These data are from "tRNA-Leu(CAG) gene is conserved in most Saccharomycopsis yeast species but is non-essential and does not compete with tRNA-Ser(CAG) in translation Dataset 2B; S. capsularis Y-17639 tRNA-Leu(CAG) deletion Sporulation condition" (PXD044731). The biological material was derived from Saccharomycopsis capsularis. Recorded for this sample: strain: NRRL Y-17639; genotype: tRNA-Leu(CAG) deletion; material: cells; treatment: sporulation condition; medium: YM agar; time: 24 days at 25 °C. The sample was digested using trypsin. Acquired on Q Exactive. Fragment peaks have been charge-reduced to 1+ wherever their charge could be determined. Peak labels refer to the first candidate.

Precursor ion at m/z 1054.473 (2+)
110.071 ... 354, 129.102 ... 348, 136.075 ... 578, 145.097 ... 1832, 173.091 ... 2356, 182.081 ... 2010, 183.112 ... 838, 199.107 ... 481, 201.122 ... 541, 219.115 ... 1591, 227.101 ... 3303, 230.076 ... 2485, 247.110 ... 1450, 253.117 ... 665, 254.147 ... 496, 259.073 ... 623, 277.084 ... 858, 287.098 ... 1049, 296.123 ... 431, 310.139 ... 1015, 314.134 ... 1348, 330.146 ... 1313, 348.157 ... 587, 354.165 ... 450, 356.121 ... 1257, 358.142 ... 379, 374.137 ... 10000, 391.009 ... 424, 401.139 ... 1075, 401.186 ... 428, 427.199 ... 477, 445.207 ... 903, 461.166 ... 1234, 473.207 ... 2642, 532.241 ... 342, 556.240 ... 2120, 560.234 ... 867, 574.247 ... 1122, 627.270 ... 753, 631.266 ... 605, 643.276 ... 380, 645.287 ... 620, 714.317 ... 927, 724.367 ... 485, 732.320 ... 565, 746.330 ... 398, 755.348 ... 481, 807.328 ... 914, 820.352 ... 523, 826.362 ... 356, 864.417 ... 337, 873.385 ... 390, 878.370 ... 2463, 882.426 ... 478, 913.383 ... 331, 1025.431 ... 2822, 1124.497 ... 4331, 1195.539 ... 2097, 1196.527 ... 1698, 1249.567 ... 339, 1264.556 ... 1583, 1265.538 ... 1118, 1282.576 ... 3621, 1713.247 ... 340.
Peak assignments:
182.081: y1
253.117: y2
354.165: y3
826.362: y7
913.383: y8
230.076: b2
287.098: b3
401.139: b4
807.328: b8
878.370: b9
1025.431: b10
1124.497: b11
1195.539: b12
1282.576: b13
1264.556: b13-H2O
1265.538: b13-NH3
746.330: b15-NH3++
296.123: SPE-H2O internal
314.134: SPE internal
330.146: M[+15.9949]VT-H2O internal
348.157: M[+15.9949]VT internal
374.137: PEM[+15.9949] internal
461.166: SPEM[+15.9949] internal
473.207: PEM[+15.9949]V internal
574.247: PEM[+15.9949]VT internal
645.287: PEM[+15.9949]VTA internal
110.071: imm(H)
136.075: imm(Y)
Match: NDGNPATHAFVASPEM[+15.9949]VTAY (98%)
Calculated mass: 2106.9317 Da
Intensity explained: 61%
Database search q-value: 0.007
Protein: Aconitate hydratase, mitochondrial (DASC09_030410, A0AAV5QMB7)
Location: 482-501